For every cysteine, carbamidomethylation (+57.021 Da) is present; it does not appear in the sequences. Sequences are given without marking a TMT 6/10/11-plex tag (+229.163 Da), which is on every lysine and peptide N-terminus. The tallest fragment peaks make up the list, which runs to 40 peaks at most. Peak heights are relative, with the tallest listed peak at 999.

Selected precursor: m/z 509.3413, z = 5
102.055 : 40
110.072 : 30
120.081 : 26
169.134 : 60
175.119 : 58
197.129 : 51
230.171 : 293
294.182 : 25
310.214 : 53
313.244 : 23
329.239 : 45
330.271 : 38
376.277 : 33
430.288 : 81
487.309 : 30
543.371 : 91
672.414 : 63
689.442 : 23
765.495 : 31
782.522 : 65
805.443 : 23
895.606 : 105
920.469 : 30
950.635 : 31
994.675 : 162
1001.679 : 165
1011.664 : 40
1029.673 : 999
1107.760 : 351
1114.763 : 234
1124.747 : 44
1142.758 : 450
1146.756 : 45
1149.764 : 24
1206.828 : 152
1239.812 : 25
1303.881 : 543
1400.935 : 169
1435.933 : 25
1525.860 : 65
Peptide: VTLEKLPPVLVLHLKR
Match confidence: 0.99
Monoisotopic mass: 2541.6707 Da
Precursor error: -0.2 ppm
Intensity explained: 93%
Backbone bonds with an ion: 13 of 15
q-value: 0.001
Protein match: Ubiquitin carboxyl-terminal hydrolase 10 (USP10, Q14694)
Position in protein: 673-688
Neutral mass: 2541.670 Da
Assignments: imm. E at 102.055 | imm. H at 110.072 | int. PV-CO at 169.134 | y1 at 175.119 | int. PV at 197.129 | intact tag at 230.171 | int. PPV at 294.182 | int. PVL at 310.214 | b1 at 329.239 | b2 at 430.288 | int. EK at 487.309 | b3 at 543.371 | b4 at 672.414 | y4-NH3 at 765.495 | y4 at 782.522 | y5 at 895.606 | y6 at 994.675 | a5 at 1001.679 | b5-H2O at 1011.664 | b5 at 1029.673 | y7 at 1107.760 | a6 at 1114.763 | b6-H2O at 1124.747 | b6 at 1142.758 | y8 at 1206.828 | b7 at 1239.812 | y9 at 1303.881 | y10 at 1400.935 | b9 at 1435.933

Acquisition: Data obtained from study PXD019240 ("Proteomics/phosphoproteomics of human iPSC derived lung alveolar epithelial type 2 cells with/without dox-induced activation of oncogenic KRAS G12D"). The sample was taken from Homo sapiens. Experimental condition: strain: iPSC line with NKX2-1 GFP and SFTPC tdTomato reporters; material: iPSC-derived alveolar epithelial type 2 cells; genotype: doxycycline-inducible KRAS G12D in AAVS1; extract: whole proteome; tmt mix: doxycycline vs vehicle. Enzymatic digestion was performed using trypsin. Spectrometer: Q Exactive HF-X. Charge deconvolution was applied to those fragments whose charge was readable.